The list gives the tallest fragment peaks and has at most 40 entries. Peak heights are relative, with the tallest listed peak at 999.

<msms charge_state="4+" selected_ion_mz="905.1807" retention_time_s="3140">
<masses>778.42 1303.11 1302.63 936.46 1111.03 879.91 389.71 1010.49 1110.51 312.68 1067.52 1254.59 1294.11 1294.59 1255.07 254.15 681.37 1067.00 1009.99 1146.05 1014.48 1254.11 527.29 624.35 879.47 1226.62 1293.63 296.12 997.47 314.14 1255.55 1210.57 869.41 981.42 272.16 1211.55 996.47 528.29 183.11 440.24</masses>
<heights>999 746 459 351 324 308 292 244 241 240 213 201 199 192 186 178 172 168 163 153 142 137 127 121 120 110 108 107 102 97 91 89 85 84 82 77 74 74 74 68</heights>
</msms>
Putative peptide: VTAVNAAGNSEPSEASNFISC(+57.02)REPSYTPGPPSAPR
Chance of being right: 90%
PTMs: carbamidomethylation on C21 | Chemical formula: C153H237N45O55S | Monoisotopic mass: 3616.6852 Da | Precursor error: +2.3 ppm | Intensity explained: 70% | Backbone bonds with an ion: 16 of 34 | Measured neutral mass: 3616.694 Da | Order not shown by the fragments: V1-A3, V4-E11, S20-E23, P24-Y26, P31-R35
Annotation:
527.29: y_5
624.35: y_6
312.68: y_6^2
681.37: y_7
778.42: y_8
389.71: y_8^2
879.47: y_9
440.24: y_9^2
1226.62: y_12
879.91: y_16^2
936.46: y_17^2
1009.99: y_18^2
1067.00: y_19^2
1110.51: y_20^2
1146.05: y_21^2
1210.57: y_22^2
1254.11: y_23^2
1302.63: y_24^2
272.16: b_3
1014.48: b_11
1294.11: y_24-17^2
183.11: b_2-18
254.15: b_3-18
996.47: b_11-18
997.47: b_11-17
296.12: int(SEP-18)
314.14: int(SEP)
1010.49: y_18^2 M+1

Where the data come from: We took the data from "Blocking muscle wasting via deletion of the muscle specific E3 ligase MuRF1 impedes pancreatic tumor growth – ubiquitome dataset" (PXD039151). Taxon: Mus musculus. The sample: material: tibialis anterior muscle (pooled); extract: diGly (K-ε-GG) ubiquitin remnant peptide enrichment. enzyme=trypsin. Which instrument and fragmentation? Orbitrap Fusion Lumos and HCD.